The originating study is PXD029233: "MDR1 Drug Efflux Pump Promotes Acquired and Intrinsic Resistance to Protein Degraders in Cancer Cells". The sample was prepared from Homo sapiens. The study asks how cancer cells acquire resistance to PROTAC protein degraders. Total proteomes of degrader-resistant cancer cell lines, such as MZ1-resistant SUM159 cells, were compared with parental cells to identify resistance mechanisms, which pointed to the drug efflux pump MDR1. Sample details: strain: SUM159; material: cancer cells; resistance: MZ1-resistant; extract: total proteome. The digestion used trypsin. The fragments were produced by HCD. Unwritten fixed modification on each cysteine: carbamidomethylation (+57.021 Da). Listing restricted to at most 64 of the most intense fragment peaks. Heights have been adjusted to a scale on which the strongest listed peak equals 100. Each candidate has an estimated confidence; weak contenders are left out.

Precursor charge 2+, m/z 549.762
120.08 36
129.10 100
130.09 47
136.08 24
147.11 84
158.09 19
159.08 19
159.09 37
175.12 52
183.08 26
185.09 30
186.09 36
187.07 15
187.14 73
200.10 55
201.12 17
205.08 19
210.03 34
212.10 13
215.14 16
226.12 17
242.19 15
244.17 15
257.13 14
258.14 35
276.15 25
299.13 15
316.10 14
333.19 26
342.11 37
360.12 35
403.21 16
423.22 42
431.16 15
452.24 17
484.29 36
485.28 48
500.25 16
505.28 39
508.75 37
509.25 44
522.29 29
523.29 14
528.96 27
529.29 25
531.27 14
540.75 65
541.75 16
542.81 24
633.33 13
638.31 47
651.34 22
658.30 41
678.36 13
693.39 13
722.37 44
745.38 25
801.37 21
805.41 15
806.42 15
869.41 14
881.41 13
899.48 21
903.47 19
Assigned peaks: 120.08 is immonium F; 129.10 is y1-H2O; 130.09 is y1-NH3; 147.11 is y1; 212.10 is b2-H2O; 258.14 is y2-H2O; 276.15 is y2; 360.12 is b3-NH3; 423.22 is y3; 431.16 is b4-NH3; 522.29 is y4; 540.75 is parent-H2O^2; 633.33 is y5-H2O; 651.34 is y5; 722.37 is y6; 805.41 is y7-CH4SO; 869.41 is y7
Rank 1: QTM(ox)AEVFEK (firm)
Formula: C47H75N11O17S
Theoretical neutral mass: 1097.5063 Da
Matched intensity: 34%
Bond coverage: 7 of 8
Species: Homo sapiens
Measured neutral mass: 1097.509 Da
Residues the ladder does not order: Q1-T2